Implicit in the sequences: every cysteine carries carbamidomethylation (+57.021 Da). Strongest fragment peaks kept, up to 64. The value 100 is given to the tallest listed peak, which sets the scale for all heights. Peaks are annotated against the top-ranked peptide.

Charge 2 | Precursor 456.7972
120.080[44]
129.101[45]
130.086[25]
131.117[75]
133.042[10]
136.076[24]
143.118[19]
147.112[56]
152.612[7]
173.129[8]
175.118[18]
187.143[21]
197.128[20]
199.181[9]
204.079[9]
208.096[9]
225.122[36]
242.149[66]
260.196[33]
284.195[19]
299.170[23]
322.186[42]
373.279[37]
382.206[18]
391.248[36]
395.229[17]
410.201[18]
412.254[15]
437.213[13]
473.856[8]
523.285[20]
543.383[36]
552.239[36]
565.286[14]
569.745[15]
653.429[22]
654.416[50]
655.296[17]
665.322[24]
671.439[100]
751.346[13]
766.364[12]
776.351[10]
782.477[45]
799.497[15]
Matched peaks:
* 671.439 = y6
* 242.149 = b2
* 147.112 = y1
* 654.416 = y6-NH3
* 782.477 = y7-NH3
* 129.101 = y1-H2O
* 373.279 = y3
* 543.383 = y5
* 225.122 = b2-NH3
* 260.196 = y2
* 130.086 = y1-NH3
* 299.170 = internal QGI
* 523.285 = b5-NH3
* 284.195 = internal GIL
* 410.201 = b4-NH3
* 799.497 = y7
* 412.254 = internal QGIL
Best candidate: LQQGILIK
Estimated confidence: near certain, 99%
PTMs: none | Elemental formula: C42H77N11O11 | Theoretical neutral mass: 911.5804 Da | Error: -0.6 ppm | Explained intensity: 53% | Bonds covered: 6 of 7 | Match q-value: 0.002 | Protein: Exosome complex component RRP4 homolog (exos-2, Q95XD0) | Residues: 172-179

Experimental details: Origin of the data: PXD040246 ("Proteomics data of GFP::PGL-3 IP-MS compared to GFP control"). This sample is of Caenorhabditis elegans origin. Conditions of this sample: material: embryos; treatment: heat stress (26 °C); extract: GFP-Trap immunoprecipitation. Proteolysis was carried out with trypsin. Spectra from Orbitrap Exploris 480, fragmentation method HCD.